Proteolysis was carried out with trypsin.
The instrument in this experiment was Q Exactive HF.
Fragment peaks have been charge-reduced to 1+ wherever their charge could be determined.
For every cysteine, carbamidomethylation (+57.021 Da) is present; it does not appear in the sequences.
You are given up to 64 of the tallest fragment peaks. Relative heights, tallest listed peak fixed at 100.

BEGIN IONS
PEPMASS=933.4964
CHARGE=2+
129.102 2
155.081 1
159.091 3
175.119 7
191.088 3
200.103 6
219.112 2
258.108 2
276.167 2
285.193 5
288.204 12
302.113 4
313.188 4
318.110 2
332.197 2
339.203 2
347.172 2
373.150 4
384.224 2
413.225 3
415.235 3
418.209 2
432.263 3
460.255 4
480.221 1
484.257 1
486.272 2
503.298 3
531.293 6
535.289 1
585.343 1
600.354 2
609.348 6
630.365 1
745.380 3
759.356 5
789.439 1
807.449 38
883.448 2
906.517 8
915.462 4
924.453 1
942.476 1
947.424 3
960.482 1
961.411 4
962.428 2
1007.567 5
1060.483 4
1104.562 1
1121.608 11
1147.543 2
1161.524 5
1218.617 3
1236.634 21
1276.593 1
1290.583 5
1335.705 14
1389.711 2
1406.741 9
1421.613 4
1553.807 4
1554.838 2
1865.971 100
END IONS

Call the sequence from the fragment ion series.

For the precursor at m/z 933.4964 in charge state 2+, the neutral mass is 1864.978 Da.

With water plus a proton (19.018) as the starting point, the y ladder from the C-terminus reads:
y1 175.119: +156.101 = R
y2 276.167: +101.048 = T
y3 413.225: +137.058 = H
y5 609.348: +196.123 = possibly P + V (order not shown)
y7 807.449: +198.101 = possibly P + T (order not shown)
y8 906.517: +99.068 = V
y9 1007.567: +101.050 = T
y10 1121.608: +114.041 = N
y11 1236.634: +115.026 = D
y12 1335.705: +99.071 = V
y13 1406.741: +71.036 = A
y14 1553.807: +147.066 = F
The last y ion falls 312.18 short of MH+, which corresponds to residues left unassigned

b series, N-terminal end first, starting from the mass of a proton (1.007):
b? 200.103: +199.096 = possibly A + Q (order not shown)
b? 313.188: +113.085 = L/I
b? 460.255: +147.067 = F
b? 531.293: +71.038 = A
b? 630.365: +99.072 = V
b? 960.482: +330.117 = residues left unassigned

Result: [199.096 Da]LFAVDNTV[198.101 Da][196.123 Da]HTR, incomplete where a mass is shown. I and L are not distinguished.

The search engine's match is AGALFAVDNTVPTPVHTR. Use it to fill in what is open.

AGA weighs 199.096, for the gap of 199.096.
PT weighs 198.100, for the gap of 198.101.
PV weighs 196.121, for the gap of 196.123.
Whole peptide: calculated 1864.980 Da, measured 1864.978.

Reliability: very strong, 99%
Peak labels: {"y1": 175.119, "b3": 200.103, "int. FA": 219.112, "y2": 276.167, "a4": 285.193, "b4": 313.188, "int. ALF": 332.197, "y3": 413.225, "a5": 432.263, "b5": 460.255, "a6": 503.298, "b6": 531.293, "y5": 609.348, "b7": 630.365, "y7-H2O": 789.439, "y7": 807.449, "y8": 906.517, "b10-H2O": 942.476, "b10": 960.482, "y9": 1007.567, "y10": 1121.608, "y11-H2O": 1218.617, "y11": 1236.634, "y12": 1335.705, "y13-NH3": 1389.711, "y13": 1406.741, "y14": 1553.807}